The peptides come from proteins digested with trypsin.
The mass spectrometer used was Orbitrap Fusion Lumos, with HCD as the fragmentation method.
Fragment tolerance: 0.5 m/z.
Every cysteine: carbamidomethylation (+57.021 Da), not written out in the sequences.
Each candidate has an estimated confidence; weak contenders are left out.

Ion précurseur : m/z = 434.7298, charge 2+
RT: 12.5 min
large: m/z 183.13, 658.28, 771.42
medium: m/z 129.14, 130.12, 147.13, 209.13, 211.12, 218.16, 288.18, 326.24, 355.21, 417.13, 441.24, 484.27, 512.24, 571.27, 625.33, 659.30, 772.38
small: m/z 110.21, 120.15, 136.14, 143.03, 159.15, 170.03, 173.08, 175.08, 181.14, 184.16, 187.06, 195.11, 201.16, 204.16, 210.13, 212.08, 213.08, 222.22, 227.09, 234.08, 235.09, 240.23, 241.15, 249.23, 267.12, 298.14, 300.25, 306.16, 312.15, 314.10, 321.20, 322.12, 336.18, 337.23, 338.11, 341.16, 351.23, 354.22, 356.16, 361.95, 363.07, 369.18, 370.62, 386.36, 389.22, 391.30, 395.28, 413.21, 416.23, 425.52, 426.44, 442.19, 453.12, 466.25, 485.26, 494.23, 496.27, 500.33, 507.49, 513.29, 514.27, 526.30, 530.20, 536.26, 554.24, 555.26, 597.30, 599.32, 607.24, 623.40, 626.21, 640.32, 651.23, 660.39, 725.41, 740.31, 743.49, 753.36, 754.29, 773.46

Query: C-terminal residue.
K = lysine.

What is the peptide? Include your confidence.
EAIAEHAK (prob. 0.99)

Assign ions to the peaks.
147.13 [y(1)], 218.16 [y(2)], 355.21 [y(3)], 484.27 [y(4)], 314.10 [b(3)], 129.14 [y(1)-H2O], 466.25 [y(4)-H2O], 183.13 [b(2)-H2O], 496.27 [b(5)-H2O], 173.08 [a(2)], 356.16 [y(3) 13C], 485.26 [y(4) 13C]